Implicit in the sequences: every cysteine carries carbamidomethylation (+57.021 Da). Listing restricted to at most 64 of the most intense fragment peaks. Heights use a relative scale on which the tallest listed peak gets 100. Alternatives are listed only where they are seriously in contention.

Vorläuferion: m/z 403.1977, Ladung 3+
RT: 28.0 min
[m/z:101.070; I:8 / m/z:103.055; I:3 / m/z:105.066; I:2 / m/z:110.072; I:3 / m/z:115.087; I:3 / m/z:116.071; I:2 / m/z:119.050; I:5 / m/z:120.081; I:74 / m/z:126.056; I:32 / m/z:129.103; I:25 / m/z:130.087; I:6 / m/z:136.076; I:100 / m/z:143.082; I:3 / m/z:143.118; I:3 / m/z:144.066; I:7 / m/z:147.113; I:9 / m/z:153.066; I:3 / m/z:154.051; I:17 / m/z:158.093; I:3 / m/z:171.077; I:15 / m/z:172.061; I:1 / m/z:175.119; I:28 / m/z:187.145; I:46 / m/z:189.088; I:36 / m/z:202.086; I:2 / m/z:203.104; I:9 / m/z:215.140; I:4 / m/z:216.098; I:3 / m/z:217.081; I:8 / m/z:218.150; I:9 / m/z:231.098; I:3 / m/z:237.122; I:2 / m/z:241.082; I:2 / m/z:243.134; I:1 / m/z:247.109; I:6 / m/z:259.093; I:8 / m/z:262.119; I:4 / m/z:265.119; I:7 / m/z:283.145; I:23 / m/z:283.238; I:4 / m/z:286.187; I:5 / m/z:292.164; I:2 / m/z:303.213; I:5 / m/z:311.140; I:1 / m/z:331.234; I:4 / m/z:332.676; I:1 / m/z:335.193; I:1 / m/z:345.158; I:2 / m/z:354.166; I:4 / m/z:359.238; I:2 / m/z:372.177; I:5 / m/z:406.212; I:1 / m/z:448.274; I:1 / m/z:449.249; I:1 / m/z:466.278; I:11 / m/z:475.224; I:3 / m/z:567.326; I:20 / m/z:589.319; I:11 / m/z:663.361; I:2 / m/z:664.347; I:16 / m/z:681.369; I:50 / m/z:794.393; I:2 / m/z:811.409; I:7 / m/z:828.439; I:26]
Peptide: SEYFNTYKR
Assignment confidence: very strong, 99%
Monoisotopic mass: 1206.5669 Da | Intensity explained: 62% | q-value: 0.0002 | Protein: Uncharacterized protein (FUT82_10830, A0A0B7GVH1) | Residues: 676-684 | Observed mass: 1206.571 Da | Residues the ladder does not order: S1-E2
Peak assignments:
120.08 → imm F
136.08 → imm Y
158.09 → y(1)-NH3
175.12 → y(1)
189.09 → a(2)
216.10 → int(NT)
217.08 → b(2)
237.12 → int(TY-CO)
247.11 → int(TY-H2O)
262.12 → int(FN)
265.12 → int(TY)
283.15 → int(YF-CO)
286.19 → y(2)-NH3
292.16 → int(YK)
303.21 → y(2)
311.14 → int(YF)
332.68 → y(5)-NH3++
406.21 → y(6)-NH3++
449.25 → y(3)-NH3
466.28 → y(3)
567.33 → y(4)
663.36 → y(5)-H2O
664.35 → y(5)-NH3
681.37 → y(5)
811.41 → y(6)-NH3
828.44 → y(6)

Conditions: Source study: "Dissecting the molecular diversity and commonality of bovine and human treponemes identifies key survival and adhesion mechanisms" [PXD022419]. Proteolysis: trypsin. MS instrument: Q Exactive.